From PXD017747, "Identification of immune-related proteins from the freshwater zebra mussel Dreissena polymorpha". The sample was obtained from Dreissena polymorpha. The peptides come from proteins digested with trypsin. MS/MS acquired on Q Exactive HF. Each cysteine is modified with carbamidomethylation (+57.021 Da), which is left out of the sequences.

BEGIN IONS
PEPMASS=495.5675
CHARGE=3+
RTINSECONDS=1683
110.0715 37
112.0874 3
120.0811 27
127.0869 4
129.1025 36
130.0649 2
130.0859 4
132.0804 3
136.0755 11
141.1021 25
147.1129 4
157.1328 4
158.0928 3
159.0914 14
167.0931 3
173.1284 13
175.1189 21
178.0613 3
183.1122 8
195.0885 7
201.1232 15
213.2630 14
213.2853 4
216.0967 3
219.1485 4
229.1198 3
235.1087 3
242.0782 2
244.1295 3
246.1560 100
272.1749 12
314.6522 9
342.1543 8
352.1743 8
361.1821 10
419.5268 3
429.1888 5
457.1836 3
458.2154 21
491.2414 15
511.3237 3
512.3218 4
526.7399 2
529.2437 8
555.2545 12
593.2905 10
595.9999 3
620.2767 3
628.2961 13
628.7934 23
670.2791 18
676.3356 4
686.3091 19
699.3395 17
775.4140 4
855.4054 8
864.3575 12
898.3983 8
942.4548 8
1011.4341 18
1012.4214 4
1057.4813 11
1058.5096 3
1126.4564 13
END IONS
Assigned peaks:
y1	175.12
y2	246.16
y3	361.18
y6²⁺	352.17
y8²⁺	458.22
y9²⁺	526.74
y10²⁺	555.25
y11²⁺	628.79
y11³⁺	419.53
y12²⁺	686.31
b2	229.12
b11²⁺	620.28
y1-NH3	158.09
y5-H2O	529.24
y8-NH3	898.40
a2	201.12
int GH-CO	167.09
int GH	195.09
int FGH	342.15
int DFGH	457.18
int PDRADD	670.28
immonium H	110.07
immonium R-NH3	112.09
immonium F	120.08
Candidate: IDFGHPDRADDAR
Certainty: high, 99%
Modified residues: none; Chemical formula: C62H93N21O22; Error: +0.2 ppm; Intensity explained: 52%; Bond coverage: 9 of 12; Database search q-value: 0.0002; Protein's organism: Dreissena polymorpha; Observed mass: 1483.681 Da